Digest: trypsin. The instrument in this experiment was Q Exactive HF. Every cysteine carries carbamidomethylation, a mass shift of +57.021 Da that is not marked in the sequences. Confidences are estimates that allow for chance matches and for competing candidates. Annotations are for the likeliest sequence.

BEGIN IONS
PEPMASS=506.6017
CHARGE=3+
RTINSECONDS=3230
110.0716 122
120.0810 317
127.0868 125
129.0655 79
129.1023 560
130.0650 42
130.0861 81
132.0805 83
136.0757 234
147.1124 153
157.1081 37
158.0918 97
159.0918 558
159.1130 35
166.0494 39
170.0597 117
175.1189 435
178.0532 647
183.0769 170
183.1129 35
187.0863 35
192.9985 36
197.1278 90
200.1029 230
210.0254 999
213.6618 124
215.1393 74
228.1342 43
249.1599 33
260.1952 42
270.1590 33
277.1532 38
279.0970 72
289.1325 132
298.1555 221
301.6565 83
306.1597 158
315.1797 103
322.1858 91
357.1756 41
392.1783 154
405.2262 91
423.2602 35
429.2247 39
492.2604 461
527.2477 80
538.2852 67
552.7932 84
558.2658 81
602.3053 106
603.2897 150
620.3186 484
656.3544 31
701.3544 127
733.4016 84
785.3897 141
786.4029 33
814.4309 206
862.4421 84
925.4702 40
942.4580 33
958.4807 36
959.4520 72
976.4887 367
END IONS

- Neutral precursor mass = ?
  Result 1516.783 Da; calc: (m/z − 1.00728) × 3.

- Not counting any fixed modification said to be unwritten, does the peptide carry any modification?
  No, none.

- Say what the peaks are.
  129.0655 → b2
157.1081 → y1-H2O
158.0918 → y1-NH3
159.0918 → imm. W
175.1189 → y1
228.1342 → b3
289.1325 → y2-NH3
301.6565 → y5-H2O^2
306.1597 → y2
357.1756 → internal-NEL
405.2262 → y3
429.2247 → internal-WKN
492.2604 → y4
552.7932 → y9^2
558.2658 → internal-WKNE
602.3053 → y5-H2O
603.2897 → y5-NH3
620.3186 → y5
656.3544 → b6
733.4016 → y6
785.3897 → b7
862.4421 → y7
958.4807 → y8-H2O
976.4887 → y8

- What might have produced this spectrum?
  - AGVWKNELQSVMR 0.99
Further peaks fit a co-eluting peptide: AQLYDYIK [z=2] - y1 147.1124, b2 200.1029, y2 260.1952, y3 423.2602, y4 538.2852, y5 701.3544, y6 814.4309